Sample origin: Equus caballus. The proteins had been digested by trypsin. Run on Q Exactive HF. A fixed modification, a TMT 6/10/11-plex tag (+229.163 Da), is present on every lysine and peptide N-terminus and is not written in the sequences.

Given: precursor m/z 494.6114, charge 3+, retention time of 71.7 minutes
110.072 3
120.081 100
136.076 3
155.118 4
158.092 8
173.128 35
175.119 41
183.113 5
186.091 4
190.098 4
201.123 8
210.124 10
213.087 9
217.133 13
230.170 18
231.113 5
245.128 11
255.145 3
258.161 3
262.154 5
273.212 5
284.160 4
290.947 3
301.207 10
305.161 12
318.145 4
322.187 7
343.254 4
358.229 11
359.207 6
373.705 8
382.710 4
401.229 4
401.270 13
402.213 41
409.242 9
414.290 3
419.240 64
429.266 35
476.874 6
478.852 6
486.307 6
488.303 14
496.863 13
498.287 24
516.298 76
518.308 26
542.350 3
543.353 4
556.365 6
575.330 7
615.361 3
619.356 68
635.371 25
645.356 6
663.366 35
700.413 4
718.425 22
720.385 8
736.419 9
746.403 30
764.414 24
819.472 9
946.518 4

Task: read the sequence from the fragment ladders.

Precursor: m/z 494.6114; charge: 3+; neutral mass: 1480.812 Da.

From a start of water plus a proton (19.018), the y ions read from the C-terminal end:
y1 175.119: +156.101 = R
y2 322.187: +147.068 = F
y3 419.240: +97.053 = P
y4 518.308: +99.068 = V
y5 619.356: +101.048 = T
y6 718.425: +99.069 = V
y7 819.472: +101.047 = T
From the last y ion up to MH+: 662.35 = a stretch of undetermined residues

b ions read from the N-terminal end; the starting point is a proton (1.007):
b1 301.207: +300.200 = A with the terminal +229.16
b2 358.229: +57.022 = G
b3 429.266: +71.037 = A
b4 516.298: +87.032 = S
b5 663.366: +147.068 = F
b6 764.414: +101.048 = T

The peptide comes out as AGASFTVTVPFR, calculated mass 1480.824 Da.

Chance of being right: 99%
Peak identities:
- 175.119: y1
- 322.187: y2
- 419.240: y3
- 210.124: y3^2+
- 518.308: y4
- 619.356: y5
- 718.425: y6
- 819.472: y7
- 301.207: b1
- 358.229: b2
- 429.266: b3
- 516.298: b4
- 663.366: b5
- 764.414: b6
- 158.092: y1-NH3
- 305.161: y2-NH3
- 401.229: y3-H2O
- 402.213: y3-NH3
- 700.413: y6-H2O
- 498.287: b4-H2O
- 645.356: b5-H2O
- 746.403: b6-H2O
- 946.518: b8-H2O
- 273.212: a1
- 401.270: a3
- 488.303: a4
- 635.371: a5
- 736.419: a6
- 173.128: internal TV-CO
- 183.113: internal TV-H2O
- 201.123: internal TV
- 217.133: internal PF-CO
- 245.128: internal PF
- 120.081: imm F
- 230.170: whole tag